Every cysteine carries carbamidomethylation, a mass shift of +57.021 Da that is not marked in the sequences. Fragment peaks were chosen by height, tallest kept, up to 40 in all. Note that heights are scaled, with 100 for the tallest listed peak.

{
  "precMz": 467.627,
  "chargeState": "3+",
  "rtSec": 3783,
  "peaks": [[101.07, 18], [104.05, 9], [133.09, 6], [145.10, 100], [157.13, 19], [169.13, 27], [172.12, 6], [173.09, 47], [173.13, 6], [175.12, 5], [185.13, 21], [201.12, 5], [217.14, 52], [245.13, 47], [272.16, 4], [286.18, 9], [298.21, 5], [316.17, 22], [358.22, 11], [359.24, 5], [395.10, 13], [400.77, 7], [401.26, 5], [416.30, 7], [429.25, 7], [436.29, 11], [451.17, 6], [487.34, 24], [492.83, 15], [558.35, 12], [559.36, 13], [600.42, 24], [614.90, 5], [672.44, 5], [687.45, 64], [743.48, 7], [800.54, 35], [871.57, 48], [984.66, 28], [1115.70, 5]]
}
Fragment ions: immonium M 104.05, a2 145.10, int AL-CO 157.13, b2 173.09, int LS-CO 173.13, int AL 185.13, int LS 201.12, int LM-CO 217.14, int LM 245.13, int ALS 272.16, b3 286.18, int LAL 298.21, int ALM 316.17, int LML 358.22, y7²⁺ 400.77, int ALML 429.25, y8²⁺ 436.29, y4 487.34, y9²⁺ 492.83, y10²⁺ 558.35, y5 600.42, y11²⁺ 614.90, y6 687.45, y7 800.54, y8 871.57, y9 984.66, y10 1115.70
Putative peptide: TALMLALSLALRK
Reliability: confident, 99%
Chemical formula: C63H117N17O16S
Theoretical neutral mass: 1399.8585 Da
Bond coverage: 8 of 12
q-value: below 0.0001
Protein: CobW/HypB/UreG nucleotide-binding domain-containing protein (FUG_LOCUS72893, A0A2H3GDX8)
Order not fixed by the main ion series: T1-A2, A10-K13

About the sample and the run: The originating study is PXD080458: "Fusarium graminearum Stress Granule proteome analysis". The sample is from Fusarium graminearum. For digestion, trypsin was used. Source instrument: Q Exactive.